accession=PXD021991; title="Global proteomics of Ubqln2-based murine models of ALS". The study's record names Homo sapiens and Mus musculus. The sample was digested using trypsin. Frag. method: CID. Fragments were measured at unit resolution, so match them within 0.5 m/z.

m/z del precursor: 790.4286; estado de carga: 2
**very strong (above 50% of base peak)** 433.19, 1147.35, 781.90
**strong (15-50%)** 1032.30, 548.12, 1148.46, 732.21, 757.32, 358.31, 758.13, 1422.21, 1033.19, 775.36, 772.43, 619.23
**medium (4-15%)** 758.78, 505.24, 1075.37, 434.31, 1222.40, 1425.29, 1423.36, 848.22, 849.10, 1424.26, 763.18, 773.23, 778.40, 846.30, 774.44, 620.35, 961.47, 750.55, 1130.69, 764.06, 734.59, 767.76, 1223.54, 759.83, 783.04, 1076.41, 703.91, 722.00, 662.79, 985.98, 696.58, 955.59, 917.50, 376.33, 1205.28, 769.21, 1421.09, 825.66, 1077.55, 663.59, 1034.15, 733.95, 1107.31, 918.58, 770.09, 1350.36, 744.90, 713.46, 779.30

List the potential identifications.
[TMT6plex]-QFNINADDGK[TMT6plex], firm, 99%

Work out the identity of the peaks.
y(2) = 433.19 | b(8) = 1147.35 | b(7) = 1032.30 | y(3) = 548.12 | b(8) iso1 = 1148.46 | b(4) = 732.21 | b(7) iso1 = 1033.19 | b(3) = 619.23 | b(2) = 505.24 | y(8) = 1075.37 | y(2) iso1 = 434.31 | y(9) = 1222.40 | y(6) = 848.22 | b(5) = 846.30 | b(3) iso1 = 620.35 | y(7) = 961.47 | y(9) iso1 = 1223.54 | y(8) iso1 = 1076.41

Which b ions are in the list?
b2, b3, b4, b5, b7 and b8.

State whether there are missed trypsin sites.
Count: 0.

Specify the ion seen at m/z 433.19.
The peak at m/z 433.19 belongs to y(2), i.e. the last 2 residues (GK), charge 1+.